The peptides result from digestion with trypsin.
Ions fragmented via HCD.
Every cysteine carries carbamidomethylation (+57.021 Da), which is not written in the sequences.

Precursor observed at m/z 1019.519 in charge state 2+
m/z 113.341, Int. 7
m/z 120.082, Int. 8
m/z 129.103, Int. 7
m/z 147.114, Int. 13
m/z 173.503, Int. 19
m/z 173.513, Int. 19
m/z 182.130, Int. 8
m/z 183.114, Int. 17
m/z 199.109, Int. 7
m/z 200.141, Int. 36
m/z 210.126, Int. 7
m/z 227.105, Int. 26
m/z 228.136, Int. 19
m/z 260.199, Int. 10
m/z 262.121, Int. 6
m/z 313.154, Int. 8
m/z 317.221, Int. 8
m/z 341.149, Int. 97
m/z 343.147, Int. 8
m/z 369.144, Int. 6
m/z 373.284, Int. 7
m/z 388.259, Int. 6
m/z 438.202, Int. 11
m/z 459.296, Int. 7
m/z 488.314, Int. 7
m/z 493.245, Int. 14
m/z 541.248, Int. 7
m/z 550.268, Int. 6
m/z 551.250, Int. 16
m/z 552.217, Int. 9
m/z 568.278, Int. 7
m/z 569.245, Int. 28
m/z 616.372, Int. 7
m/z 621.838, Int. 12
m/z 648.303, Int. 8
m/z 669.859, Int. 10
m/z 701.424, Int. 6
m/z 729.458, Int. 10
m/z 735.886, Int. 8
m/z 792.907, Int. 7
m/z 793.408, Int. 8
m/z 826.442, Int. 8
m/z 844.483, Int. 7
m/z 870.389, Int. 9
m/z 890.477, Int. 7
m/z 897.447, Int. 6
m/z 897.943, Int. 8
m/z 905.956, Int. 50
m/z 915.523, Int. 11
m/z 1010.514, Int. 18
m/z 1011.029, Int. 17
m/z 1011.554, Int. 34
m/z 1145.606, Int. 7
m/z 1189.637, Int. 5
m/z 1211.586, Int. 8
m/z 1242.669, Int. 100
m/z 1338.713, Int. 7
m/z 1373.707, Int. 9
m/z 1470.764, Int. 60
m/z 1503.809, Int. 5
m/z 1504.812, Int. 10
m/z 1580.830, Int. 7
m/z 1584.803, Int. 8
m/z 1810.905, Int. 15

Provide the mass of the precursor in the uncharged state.
Neutral mass = 2 × (m/z − 1.00728) = 2037.023 Da.

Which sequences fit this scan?
* QVPENPMPTEADIQDILK	confident, 99%

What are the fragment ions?
| m/z | ion |
|---|---|
| 129.103 | y(1)-H2O |
| 147.114 | y(1) |
| 199.109 | int(PT) |
| 200.141 | a(2) |
| 210.126 | b(2)-H2O |
| 227.105 | int(PE) |
| 228.136 | b(2) |
| 260.199 | y(2) |
| 341.149 | int(PEN) |
| 343.147 | int(NPM) |
| 373.284 | y(3) |
| 438.202 | int(PENP) |
| 488.314 | y(4) |
| 550.268 | b(5)-H2O |
| 551.250 | b(5)-NH3 |
| 568.278 | b(5) |
| 569.245 | int(PENPM) |
| 616.372 | y(5) |
| 621.838 | y(11)++ |
| 648.303 | b(6)-NH3 |
| 729.458 | y(6) |
| 735.886 | y(13)++ |
| 792.907 | y(14)++ |
| 793.408 | y(14)++ iso1 |
| 844.483 | y(7) |
| 897.447 | y(16)-NH3++ |
| 897.943 | y(16)-NH3++ iso1 |
| 905.956 | y(16)++ |
| 915.523 | y(8) |
| 1010.514 | precursor-H2O++ |
| 1145.606 | y(10) |
| 1242.669 | y(11) |
| 1373.707 | y(12) |
| 1470.764 | y(13) |
| 1584.803 | y(14) |
| 1810.905 | y(16) |

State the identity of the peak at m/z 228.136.
The peak at m/z 228.136 belongs to b(2), i.e. the first 2 residues (QV), charge 1+.